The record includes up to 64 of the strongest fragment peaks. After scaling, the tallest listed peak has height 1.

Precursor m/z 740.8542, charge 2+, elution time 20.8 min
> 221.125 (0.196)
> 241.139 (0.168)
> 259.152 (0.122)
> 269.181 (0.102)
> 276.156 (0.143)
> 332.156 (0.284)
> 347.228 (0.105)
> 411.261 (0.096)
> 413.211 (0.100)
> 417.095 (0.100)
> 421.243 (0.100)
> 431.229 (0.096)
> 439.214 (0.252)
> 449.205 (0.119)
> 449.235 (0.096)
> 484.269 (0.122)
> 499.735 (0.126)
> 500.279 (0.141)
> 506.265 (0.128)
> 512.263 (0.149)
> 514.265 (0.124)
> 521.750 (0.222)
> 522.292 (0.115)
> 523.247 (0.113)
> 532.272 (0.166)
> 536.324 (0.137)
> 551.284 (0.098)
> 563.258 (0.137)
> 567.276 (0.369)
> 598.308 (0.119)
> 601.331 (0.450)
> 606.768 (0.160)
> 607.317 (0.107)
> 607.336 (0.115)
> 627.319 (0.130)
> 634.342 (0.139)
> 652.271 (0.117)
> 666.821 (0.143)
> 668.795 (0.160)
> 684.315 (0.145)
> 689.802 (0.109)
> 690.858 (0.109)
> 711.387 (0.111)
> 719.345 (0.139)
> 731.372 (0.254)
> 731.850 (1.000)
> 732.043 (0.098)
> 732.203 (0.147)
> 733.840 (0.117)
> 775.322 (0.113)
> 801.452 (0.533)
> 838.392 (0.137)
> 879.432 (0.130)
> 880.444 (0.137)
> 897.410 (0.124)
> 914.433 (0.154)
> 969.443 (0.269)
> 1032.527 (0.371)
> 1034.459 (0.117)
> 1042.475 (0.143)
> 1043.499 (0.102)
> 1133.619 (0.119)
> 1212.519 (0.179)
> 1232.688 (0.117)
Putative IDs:
1. [Acetyl]-ILNEMRDQYEK | more likely than not, 70%
Observed mass: 1479.694 Da
Fragment annotation: b2 at 269.181, y2 at 276.156, y3 at 439.214, b7-NH3++ at 449.205, b4 at 512.263, b8++ at 521.750, y4 at 567.276, y9++ at 606.768, prec-H2O++ at 731.850, y6 at 838.392, b7-NH3 at 897.410, b7 at 914.433, y7 at 969.443, b8 at 1042.475, y9 at 1212.519

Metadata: Origin (species): Homo sapiens. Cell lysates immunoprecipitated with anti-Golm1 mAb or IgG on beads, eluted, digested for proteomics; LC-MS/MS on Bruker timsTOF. Sample conditions: strain: HIEC-6; treatment: anti-Golm1 (GP73) antibody pull-down; extract: immunoprecipitation. Proteolysis: trypsin. MS/MS acquired on Bruker Daltonics timsTOF series.